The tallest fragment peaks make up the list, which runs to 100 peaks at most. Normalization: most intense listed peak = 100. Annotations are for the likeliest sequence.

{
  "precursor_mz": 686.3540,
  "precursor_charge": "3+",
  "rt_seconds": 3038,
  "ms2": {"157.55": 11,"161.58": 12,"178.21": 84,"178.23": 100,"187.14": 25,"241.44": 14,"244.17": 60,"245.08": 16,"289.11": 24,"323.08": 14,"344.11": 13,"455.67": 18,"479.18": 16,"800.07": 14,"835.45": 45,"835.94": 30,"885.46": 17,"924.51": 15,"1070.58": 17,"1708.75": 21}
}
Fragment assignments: {"y2 +PK": 244.17, "y13²⁺": 835.45, "b3 +SSN": 289.11, "y8-NH3": 1070.58}
Proposed peptide: SSNVYGPHQYPEK(gg)VIPK
Probability correct: 60%
Runners-up: nothing close

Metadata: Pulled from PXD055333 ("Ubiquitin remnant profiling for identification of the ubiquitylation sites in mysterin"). Sampled organism(s): Homo sapiens. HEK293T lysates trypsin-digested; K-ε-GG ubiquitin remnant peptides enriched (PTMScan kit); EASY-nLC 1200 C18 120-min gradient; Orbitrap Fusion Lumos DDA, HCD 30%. The sample: strain: HEK293T; material: cells; genotype: mysterin wild type overexpression; extract: K-ε-GG ubiquitin remnant peptide enrichment. Proteins were proteolysed with trypsin. The instrument was Orbitrap Fusion Lumos, and the fragmentation method was HCD.